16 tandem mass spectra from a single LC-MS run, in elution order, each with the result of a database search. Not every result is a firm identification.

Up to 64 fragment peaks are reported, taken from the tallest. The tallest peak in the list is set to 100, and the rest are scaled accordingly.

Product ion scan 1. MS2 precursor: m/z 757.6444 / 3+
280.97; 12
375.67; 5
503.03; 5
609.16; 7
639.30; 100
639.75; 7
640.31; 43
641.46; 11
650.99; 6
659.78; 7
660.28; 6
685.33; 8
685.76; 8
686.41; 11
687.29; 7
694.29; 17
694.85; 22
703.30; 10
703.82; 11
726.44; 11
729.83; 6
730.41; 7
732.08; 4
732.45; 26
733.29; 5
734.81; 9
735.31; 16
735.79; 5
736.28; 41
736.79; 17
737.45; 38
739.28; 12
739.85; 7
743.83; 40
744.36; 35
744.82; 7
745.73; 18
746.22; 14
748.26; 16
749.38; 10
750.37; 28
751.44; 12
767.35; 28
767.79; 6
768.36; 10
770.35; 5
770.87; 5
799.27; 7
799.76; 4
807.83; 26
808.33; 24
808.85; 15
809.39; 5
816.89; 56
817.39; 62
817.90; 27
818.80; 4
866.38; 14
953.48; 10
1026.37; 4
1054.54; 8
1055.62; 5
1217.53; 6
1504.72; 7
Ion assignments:
ion	m/z
y5	639.30
y6	767.35
y7	866.38
y8	953.48
y14(2+)	770.35
b7	732.45
b12	1217.53
b12(2+)	609.16
b15	1504.72
b16(2+)	816.89
y6-NH3	750.37
b13-H2O(2+)	650.99
b14-H2O(2+)	694.29
b15-H2O(2+)	743.83
b16-H2O(2+)	807.83
b14(2+) or y20(3+)	703.30
b7 M+1	733.29
y6-NH3 M+1	751.44
Proposed sequence: YGGDSDHPSDGETSVQPM[Oxidation]M[Oxidation]TK [0.90]
Protein: Microprocessor complex subunit DGCR8 (DGCR8, Q8WYQ5)
Location: 267-287
Observed mass: 2269.911 Da

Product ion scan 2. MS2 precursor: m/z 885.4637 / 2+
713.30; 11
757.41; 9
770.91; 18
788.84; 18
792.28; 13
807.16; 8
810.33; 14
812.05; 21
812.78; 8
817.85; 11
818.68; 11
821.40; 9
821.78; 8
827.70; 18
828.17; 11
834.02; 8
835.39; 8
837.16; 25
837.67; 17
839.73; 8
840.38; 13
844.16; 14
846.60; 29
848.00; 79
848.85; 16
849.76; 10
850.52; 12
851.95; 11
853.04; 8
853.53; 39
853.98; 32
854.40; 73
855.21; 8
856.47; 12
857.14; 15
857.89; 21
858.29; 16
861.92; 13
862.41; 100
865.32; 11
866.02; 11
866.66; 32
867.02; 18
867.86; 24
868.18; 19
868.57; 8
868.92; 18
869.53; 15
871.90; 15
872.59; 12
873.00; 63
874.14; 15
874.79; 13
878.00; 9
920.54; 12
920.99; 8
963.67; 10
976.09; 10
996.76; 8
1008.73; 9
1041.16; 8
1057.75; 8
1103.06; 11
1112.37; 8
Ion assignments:
ion	m/z
y7	920.54
y8	1057.75
b6	713.30
b7	850.52
b8	963.67
Proposed sequence: TKLEQLHIM[Oxidation]QEQQK [0.90]
Protein: SCY1-like protein 2 (SCYL2, Q6P3W7)
Location: 608-621
Observed mass: 1768.913 Da

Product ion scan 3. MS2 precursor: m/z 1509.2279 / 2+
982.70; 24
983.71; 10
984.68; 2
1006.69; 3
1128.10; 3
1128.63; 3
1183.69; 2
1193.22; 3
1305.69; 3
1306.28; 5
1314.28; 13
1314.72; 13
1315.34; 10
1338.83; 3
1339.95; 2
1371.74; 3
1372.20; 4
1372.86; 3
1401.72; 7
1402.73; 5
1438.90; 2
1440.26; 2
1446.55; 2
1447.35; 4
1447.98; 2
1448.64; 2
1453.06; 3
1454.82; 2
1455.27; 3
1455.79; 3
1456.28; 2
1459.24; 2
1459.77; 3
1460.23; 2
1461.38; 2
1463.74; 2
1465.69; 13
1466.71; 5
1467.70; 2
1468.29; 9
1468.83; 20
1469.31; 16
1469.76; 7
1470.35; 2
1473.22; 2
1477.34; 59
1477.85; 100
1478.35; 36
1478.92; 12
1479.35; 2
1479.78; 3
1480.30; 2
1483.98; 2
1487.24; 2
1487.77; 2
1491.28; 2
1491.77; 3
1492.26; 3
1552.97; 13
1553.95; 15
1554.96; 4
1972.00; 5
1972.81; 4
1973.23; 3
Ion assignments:
ion	m/z
y9	982.70
y13	1338.83
y15	1552.97
y24(2+)	1314.28
y25(2+)	1371.74
b12	1465.69
b12-NH3	1448.64
y9 M+1	983.71
y13 M+1	1339.95
b12 M+1	1466.71
y15 M+1	1553.95
Proposed sequence: M[Oxidation]KDNEEREQSSDLTPSGDVSPVKPLSR [0.90]
Protein: Microprocessor complex subunit DGCR8 (DGCR8, Q8WYQ5)
Location: 358-384
Observed mass: 3016.441 Da

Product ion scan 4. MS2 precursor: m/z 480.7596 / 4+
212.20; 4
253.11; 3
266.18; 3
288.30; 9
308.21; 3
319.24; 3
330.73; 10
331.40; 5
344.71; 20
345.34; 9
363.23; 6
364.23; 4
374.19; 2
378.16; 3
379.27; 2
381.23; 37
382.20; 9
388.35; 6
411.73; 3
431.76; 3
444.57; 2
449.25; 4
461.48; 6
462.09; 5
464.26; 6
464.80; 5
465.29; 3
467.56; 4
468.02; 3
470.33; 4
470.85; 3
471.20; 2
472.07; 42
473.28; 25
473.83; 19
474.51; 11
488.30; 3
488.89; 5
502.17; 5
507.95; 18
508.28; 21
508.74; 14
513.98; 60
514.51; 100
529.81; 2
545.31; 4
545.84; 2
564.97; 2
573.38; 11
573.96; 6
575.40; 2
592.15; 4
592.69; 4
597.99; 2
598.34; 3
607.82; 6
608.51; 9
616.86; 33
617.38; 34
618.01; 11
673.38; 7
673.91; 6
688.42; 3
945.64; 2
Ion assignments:
ion	m/z
y7	945.64
y8(2+)	529.81
y9(2+)	573.38
y13(3+)	513.98
b2	266.18
b3	381.23
b8(2+)	431.76
b9(2+)	488.30
b3-H2O	363.23
b6(2+) or y5(2+)	344.71
y13-H2O(3+) or y13-NH3(3+)	508.28
y10(2+) or b11(2+)	616.86
b3 M+1	382.20
Proposed sequence: KHDPPLSSIPC[Carbamidomethyl]LHYKK [0.99]
Protein: Microprocessor complex subunit DGCR8 (DGCR8, Q8WYQ5)
Location: 342-357
Observed mass: 1919.009 Da

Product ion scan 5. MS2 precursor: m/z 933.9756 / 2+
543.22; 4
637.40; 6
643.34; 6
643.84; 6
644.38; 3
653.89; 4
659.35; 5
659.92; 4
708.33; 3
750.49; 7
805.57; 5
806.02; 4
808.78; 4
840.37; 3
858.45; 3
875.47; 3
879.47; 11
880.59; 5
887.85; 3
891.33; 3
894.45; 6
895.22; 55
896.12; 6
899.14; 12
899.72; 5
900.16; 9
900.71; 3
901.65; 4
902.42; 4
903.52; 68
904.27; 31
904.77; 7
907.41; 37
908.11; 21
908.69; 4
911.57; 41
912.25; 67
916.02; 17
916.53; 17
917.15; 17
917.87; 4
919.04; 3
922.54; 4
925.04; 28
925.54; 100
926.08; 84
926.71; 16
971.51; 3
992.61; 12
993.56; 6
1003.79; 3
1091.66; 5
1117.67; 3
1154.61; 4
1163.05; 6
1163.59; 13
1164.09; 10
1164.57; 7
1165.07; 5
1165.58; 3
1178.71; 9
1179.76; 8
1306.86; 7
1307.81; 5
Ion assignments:
ion	m/z
y5	637.40
y6	750.49
y7	879.47
y8	992.61
y9	1091.66
y10	1178.71
y11	1306.86
b8	875.47
b10	1117.67
b5-H2O	543.22
b8-NH3	858.45
b9-NH3	971.51
p-H2O(2+)	925.04
y7 M+1	880.59
y8 M+1	993.56
y10 M+1	1179.76
y11 M+1	1307.81
Proposed sequence: QETSDKSVIELQQYAK [0.99]
Protein: Microprocessor complex subunit DGCR8 (DGCR8, Q8WYQ5)
Location: 708-723
Observed mass: 1865.937 Da

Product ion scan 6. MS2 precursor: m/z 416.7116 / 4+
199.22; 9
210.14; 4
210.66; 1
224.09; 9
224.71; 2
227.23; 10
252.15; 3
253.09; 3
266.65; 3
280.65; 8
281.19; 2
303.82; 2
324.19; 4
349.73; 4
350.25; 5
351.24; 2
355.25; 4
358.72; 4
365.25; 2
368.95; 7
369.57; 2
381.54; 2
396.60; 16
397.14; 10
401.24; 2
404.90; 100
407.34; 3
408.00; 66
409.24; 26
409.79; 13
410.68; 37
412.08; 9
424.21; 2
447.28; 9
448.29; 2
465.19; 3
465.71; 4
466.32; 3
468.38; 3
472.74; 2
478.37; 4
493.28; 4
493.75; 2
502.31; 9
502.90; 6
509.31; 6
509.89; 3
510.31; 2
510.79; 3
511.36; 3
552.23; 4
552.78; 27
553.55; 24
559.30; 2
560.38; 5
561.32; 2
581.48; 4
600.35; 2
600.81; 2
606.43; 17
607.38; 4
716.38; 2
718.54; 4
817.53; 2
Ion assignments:
ion	m/z
y8(2+)	509.31
b3	350.25
b7-H2O	716.38
b4(2+) or y3(2+)	224.09
y3 or b4	447.28
b10(2+) or y9(2+)	552.78
Proposed sequence: HDPPLSSIPC[Carbamidomethyl]LHYK [0.99]
Protein: Microprocessor complex subunit DGCR8 (DGCR8, Q8WYQ5)
Location: 343-356
Observed mass: 1662.817 Da

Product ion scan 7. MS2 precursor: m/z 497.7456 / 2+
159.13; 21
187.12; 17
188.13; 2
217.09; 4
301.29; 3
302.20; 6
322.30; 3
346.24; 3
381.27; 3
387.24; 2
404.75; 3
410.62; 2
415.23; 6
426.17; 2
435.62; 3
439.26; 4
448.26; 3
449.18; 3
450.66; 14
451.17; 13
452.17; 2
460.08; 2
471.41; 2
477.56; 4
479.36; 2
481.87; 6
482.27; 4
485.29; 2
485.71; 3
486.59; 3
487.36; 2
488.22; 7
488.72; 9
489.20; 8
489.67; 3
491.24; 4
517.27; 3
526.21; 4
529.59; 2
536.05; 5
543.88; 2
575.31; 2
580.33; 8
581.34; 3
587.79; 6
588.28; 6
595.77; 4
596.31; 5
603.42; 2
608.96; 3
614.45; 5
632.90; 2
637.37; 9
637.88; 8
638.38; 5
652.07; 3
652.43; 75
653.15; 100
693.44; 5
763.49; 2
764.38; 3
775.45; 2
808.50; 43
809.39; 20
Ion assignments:
ion	m/z
y2	322.30
y3	451.17
y4	580.33
y5	693.44
y6	764.38
b3	302.20
b4	415.23
b5-H2O	526.21
p-H2O(2+)	488.72
y3 M+1	452.17
y4 M+1	581.34
Proposed sequence: ETALEEFR [0.90]
Protein: Coiled-coil domain-containing protein 171 (CCDC171, Q6TFL3)
Location: 200-207
Observed mass: 993.477 Da

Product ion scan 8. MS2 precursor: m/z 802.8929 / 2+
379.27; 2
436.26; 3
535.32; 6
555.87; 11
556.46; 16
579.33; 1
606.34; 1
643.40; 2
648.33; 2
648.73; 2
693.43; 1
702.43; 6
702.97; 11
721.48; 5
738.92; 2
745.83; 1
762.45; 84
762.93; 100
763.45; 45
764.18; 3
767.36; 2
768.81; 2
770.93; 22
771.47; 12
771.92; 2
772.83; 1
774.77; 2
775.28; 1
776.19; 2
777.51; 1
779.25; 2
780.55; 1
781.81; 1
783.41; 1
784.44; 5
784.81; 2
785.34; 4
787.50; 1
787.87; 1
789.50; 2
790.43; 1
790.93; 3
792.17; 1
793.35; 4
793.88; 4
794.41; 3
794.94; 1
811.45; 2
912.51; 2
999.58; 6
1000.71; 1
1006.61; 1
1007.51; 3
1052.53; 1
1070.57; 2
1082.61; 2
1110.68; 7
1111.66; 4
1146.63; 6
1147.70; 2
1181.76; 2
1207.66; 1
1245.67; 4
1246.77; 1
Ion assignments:
ion	m/z
y5	535.32
y7	811.45
y8	912.51
y9	999.58
y10	1146.63
y11	1245.67
y13(2+)	721.48
b9	1070.57
p-H2O(2+)	793.88
y9 M+1	1000.71
y10 M+1	1147.70
y11 M+1	1246.77
Proposed sequence: YPVVM[Oxidation]STYLGVM[Oxidation]GR [0.90]
Protein: Importin-11 (IPO11, Q9UI26)
Location: 784-797
Observed mass: 1603.771 Da

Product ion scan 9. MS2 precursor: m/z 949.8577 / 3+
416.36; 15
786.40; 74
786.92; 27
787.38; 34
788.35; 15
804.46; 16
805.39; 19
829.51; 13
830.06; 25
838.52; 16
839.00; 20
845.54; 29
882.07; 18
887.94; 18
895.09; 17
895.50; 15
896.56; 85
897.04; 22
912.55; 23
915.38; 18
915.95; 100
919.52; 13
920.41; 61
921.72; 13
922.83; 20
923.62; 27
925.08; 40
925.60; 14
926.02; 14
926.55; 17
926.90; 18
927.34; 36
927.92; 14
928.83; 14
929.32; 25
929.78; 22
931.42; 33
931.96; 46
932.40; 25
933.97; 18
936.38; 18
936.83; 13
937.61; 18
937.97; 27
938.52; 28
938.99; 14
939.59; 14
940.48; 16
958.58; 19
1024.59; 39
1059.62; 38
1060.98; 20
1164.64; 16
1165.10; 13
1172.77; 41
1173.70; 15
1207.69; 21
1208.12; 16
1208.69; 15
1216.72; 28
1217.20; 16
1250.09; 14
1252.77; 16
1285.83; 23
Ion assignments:
ion	m/z
y4	416.36
y8	845.54
y9	958.58
y10	1059.62
y11	1172.77
y12	1285.83
y17(2+)	912.55
b9	1024.59
b15(2+)	838.52
b16(2+)	895.09
b22(2+) or y22(2+)	1216.72
y11 M+1	1173.70
Proposed sequence: QAESERPILPANQKLITLSVQDAPTK [0.90]
Protein: Microprocessor complex subunit DGCR8 (DGCR8, Q8WYQ5)
Location: 475-500
Observed mass: 2846.551 Da

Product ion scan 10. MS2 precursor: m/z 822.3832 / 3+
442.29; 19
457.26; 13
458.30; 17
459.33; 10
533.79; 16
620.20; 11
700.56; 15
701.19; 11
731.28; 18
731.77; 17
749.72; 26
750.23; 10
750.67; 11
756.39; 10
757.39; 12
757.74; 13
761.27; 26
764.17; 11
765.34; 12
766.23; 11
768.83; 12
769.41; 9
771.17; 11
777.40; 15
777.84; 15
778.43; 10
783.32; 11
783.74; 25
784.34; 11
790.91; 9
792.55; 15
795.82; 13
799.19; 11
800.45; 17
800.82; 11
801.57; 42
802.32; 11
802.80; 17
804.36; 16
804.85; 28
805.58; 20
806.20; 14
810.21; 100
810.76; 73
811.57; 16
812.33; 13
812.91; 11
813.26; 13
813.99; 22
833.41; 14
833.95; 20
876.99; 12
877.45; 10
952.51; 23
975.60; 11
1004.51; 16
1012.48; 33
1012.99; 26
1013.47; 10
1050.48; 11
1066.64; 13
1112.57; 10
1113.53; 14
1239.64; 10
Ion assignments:
ion	m/z
y6	756.39
y8	952.51
y9	1066.64
y14(2+)	833.41
y15(2+)	876.99
y20(2+)	1112.57
b4	442.29
b8	800.45
b13(2+)	700.56
b14(2+)	757.39
b15(2+)	806.20
b10 or y18(2+)	1012.48
Proposed sequence: LQEAPSSSPDSWNNPVM[Oxidation]M[Oxidation]TLTK [0.90]
Protein: cGMP-inhibited 3',5'-cyclic phosphodiesterase 3A (PDE3A, Q14432)
Location: 468-489
Observed mass: 2464.128 Da

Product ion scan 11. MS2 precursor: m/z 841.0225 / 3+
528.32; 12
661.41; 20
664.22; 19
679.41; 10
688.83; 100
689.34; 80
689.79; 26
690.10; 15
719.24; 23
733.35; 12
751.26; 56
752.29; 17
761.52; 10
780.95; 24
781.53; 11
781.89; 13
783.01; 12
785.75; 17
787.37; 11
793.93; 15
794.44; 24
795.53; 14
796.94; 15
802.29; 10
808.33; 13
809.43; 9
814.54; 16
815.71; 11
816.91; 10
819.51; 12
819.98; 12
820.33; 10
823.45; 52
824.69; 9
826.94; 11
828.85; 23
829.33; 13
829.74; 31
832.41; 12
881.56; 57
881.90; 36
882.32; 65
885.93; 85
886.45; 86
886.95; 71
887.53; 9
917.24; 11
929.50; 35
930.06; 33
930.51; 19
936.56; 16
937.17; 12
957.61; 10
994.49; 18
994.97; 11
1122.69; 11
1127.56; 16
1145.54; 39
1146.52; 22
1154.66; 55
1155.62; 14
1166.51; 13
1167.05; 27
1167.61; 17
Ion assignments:
ion	m/z
y13(2+)	688.83
y15(2+)	793.93
y17(2+)	885.93
y18(2+)	929.50
y22(2+)	1166.51
b5	664.22
b6	751.26
b10	1145.54
b15(2+)	814.54
b10-H2O	1127.56
b6 M+1	752.29
b10 M+1	1146.52
Proposed sequence: [Acetyl]-M[Oxidation]ETDESPSPLPC[Carbamidomethyl]GPAGEAVM[Oxidation]ESR [0.60]
Observed mass: 2520.046 Da

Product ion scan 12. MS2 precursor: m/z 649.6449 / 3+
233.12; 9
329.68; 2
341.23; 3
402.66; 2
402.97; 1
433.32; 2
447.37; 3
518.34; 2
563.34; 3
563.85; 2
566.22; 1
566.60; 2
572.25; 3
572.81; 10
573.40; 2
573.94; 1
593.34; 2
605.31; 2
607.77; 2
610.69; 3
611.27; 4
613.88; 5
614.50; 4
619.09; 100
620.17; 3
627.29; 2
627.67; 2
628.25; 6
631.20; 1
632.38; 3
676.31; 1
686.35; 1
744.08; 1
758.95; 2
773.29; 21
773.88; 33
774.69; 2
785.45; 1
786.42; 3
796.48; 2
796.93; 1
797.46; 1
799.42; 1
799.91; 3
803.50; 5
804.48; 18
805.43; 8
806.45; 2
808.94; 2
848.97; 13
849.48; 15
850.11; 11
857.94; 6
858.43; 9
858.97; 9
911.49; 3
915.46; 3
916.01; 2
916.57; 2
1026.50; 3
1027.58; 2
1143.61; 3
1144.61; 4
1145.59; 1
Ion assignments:
ion	m/z
y2	233.12
y4	433.32
y5	593.34
y7	803.50
y11	1143.61
b4	447.37
b5	518.34
b6	605.31
b8	804.48
b12	1144.61
b12(2+)	572.81
b17(2+)	857.94
b8-H2O	786.42
b17-H2O(2+)	848.97
b8 M+1	805.43
b12 M+1	1145.59
Proposed sequence: M[Oxidation]SIVASAQPGGEPLC[Carbamidomethyl]TVDV [0.90]
Protein: Microprocessor complex subunit DGCR8 (DGCR8, Q8WYQ5)
Location: 755-773
Observed mass: 1945.913 Da

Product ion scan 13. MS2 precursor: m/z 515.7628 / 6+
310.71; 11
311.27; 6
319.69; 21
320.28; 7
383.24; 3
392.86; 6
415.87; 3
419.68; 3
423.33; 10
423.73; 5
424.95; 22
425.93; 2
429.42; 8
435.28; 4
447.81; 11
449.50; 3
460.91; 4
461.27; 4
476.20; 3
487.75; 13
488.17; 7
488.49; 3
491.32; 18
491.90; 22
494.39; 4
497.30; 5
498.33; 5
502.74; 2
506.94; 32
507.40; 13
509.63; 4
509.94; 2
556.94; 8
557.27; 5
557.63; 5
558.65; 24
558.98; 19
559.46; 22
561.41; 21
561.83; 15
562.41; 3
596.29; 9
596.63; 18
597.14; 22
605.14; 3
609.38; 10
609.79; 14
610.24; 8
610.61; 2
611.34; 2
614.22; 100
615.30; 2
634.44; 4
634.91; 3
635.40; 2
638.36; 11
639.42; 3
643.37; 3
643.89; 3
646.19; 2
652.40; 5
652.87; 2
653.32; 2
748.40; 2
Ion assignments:
ion	m/z
y3	424.95
y14(3+)	558.65
y15(3+)	596.29
b6(2+)	319.69
y3 M+1	425.93
Proposed sequence: GRPPTEPLPDGWIM[Oxidation]TFHNSGVPVYLHR [0.90]
Protein: Microprocessor complex subunit DGCR8 (DGCR8, Q8WYQ5)
Location: 296-322
Observed mass: 3088.533 Da

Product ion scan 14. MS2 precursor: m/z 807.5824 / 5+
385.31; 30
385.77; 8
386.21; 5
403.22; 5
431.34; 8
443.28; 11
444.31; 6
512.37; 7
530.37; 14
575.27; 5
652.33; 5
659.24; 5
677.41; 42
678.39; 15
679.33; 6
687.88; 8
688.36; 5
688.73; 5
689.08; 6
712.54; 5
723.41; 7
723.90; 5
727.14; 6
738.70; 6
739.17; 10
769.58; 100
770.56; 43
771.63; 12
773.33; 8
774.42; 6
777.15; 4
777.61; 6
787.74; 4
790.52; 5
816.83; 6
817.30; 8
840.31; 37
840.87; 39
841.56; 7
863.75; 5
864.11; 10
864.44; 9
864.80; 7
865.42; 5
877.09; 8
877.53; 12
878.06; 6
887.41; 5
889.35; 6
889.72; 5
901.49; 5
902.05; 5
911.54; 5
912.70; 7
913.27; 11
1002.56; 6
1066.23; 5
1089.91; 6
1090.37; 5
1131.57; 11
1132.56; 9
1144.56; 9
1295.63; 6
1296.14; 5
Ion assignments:
ion	m/z
y4	431.34
y8	769.58
y8(2+)	385.31
y10	911.54
y23(3+)	739.17
b5	530.37
b6	677.41
b9	1002.56
b10	1131.57
b5-H2O	512.37
b6 M+1	678.39
y8 M+1	770.56
b10 M+1	1132.56
Proposed sequence: SAELEFPLDEPDSM[Oxidation]GADPGPPDEKDPLGAEAAPGALGQVK [0.85]
Protein: Microprocessor complex subunit DGCR8 (DGCR8, Q8WYQ5)
Location: 385-424
Observed mass: 4032.876 Da

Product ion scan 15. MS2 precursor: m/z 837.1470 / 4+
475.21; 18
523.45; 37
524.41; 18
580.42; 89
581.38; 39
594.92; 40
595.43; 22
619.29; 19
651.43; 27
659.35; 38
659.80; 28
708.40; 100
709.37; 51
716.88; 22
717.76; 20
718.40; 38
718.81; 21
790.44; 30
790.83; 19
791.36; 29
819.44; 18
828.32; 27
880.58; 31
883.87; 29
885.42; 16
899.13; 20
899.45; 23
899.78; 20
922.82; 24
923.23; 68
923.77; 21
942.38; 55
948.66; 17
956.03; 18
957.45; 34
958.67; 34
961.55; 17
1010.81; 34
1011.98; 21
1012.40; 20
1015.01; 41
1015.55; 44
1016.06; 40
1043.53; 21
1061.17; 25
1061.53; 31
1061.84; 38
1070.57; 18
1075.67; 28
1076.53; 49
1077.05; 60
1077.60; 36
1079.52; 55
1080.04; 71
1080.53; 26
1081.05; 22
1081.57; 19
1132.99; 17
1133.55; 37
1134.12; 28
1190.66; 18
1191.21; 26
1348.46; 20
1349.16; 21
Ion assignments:
ion	m/z
y5	523.45
y6	580.42
y7	651.43
y8	708.40
y17(2+)	883.87
y18(2+)	957.45
y19(2+)	1015.01
y20(2+)	1079.52
b5	619.29
b6	718.40
b9	1075.67
b10(2+)	594.92
b11(2+)	659.35
b12(2+)	716.88
b13(2+)	790.44
b17(2+)	1012.40
b18(2+)	1076.53
b19(2+)	1132.99
b20(2+)	1190.66
b23(2+)	1348.46
y9-H2O	819.44
y6 M+1	581.38
y8 M+1	709.37
Proposed sequence: RVEYAVLDELEDFTDNLELDEEGAGGFTAK [0.99]
Protein: Microprocessor complex subunit DGCR8 (DGCR8, Q8WYQ5)
Location: 193-222
Observed mass: 3344.559 Da

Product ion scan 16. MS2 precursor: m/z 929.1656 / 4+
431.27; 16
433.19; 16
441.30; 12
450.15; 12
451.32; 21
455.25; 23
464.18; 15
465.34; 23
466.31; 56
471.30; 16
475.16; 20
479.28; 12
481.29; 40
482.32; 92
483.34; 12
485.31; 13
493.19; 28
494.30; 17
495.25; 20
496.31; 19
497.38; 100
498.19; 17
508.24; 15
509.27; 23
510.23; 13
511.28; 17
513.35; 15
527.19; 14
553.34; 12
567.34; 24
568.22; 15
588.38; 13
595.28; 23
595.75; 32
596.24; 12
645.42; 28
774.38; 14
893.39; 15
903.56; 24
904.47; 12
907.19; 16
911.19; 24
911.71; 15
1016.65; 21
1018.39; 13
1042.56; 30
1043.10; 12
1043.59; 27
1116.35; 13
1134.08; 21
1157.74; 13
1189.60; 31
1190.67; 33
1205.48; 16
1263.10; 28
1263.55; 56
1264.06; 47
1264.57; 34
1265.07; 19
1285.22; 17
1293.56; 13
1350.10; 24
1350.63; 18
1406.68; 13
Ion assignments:
ion	m/z
y4	475.16
y5	588.38
y6	645.42
y7	774.38
y8	903.56
y9	1016.65
y22(2+)	1263.55
b9	1042.56
b10	1189.60
b10(2+)	595.75
y8 M+1	904.47
Proposed sequence: DRVDEEALNFPYEDDFDNDVDALLEEGLC[Carbamidomethyl]APK [0.90]
Protein: Microprocessor complex subunit DGCR8 (DGCR8, Q8WYQ5)
Location: 228-259
Observed mass: 3712.633 Da

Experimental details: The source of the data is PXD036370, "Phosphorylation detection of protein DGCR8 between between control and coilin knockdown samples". Species sampled: Homo sapiens. Experimental condition: material: DGCR8 protein gel band; genotype: control; extract: in-gel tryptic digest. Digestion was done with trypsin. Precursors were fragmented using CID; instrument: Orbitrap Fusion. Low-resolution MS/MS; allow 0.5 m/z on fragment masses.